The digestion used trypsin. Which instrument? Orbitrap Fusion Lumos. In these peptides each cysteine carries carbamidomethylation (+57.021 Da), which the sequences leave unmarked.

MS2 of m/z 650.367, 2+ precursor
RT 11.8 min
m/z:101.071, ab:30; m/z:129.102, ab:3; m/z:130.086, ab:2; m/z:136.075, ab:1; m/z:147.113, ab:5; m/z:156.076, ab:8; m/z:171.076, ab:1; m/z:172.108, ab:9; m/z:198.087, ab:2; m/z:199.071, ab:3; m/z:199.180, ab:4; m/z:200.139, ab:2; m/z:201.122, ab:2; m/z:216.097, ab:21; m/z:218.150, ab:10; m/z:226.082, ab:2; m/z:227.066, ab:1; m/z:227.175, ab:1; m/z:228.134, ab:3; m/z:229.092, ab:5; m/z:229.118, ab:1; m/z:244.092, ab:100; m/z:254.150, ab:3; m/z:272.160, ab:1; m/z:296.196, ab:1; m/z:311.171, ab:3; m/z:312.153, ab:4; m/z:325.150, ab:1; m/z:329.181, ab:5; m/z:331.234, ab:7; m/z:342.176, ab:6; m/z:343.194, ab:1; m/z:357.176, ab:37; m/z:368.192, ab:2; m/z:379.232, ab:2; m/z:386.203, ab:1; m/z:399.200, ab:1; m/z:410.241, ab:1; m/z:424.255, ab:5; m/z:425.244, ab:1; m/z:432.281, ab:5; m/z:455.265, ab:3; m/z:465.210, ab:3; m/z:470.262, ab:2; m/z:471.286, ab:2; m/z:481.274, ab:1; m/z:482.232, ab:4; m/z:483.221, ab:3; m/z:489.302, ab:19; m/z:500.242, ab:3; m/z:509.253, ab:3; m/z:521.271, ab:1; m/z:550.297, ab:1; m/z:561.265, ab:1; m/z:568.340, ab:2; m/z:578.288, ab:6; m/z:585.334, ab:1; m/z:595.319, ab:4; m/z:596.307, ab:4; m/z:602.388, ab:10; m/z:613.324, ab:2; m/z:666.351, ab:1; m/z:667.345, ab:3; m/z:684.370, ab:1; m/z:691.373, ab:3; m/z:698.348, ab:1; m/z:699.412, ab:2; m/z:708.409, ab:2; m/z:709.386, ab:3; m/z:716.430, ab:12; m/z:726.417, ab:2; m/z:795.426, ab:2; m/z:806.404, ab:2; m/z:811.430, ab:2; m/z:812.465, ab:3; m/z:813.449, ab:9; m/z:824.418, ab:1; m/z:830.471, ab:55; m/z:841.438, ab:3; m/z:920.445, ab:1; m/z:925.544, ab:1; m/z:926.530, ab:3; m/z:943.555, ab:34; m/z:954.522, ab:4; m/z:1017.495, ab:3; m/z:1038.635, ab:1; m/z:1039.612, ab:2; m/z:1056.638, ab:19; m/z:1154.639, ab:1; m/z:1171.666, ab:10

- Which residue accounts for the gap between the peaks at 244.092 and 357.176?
  The two peaks differ by 113.084; this matches leucine or isoleucine (L/I), residue mass 113.084.

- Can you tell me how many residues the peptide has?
  Its length is 11 residues.

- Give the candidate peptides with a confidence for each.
  QDILDKALQQK (confidence 98%)

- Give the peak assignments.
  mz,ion
244.09,b2
830.47,y7
357.18,b3
943.56,y8
101.07,a1
216.10,a2
1056.64,y9
1171.67,y10
813.45,y7-NH3
147.11,y1
329.18,a3
199.18,internal-IL-CO
926.53,y8-NH3
129.10,y1-H2O
812.47,y7-H2O
201.12,internal-DI-CO
226.08,b2-H2O
200.14,internal-KA
1039.61,y9-NH3
130.09,y1-NH3
470.26,b4
229.12,internal-DI
227.07,b2-NH3
1154.64,y10-NH3
925.54,y8-H2O
1038.64,y9-H2O
227.18,internal-IL
386.20,y3-NH3

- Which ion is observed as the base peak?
  m/z 244.092 is labelled b2, which refers to the first 2 residues (QD), charge 1+.

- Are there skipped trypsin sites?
  1 missed: after K6.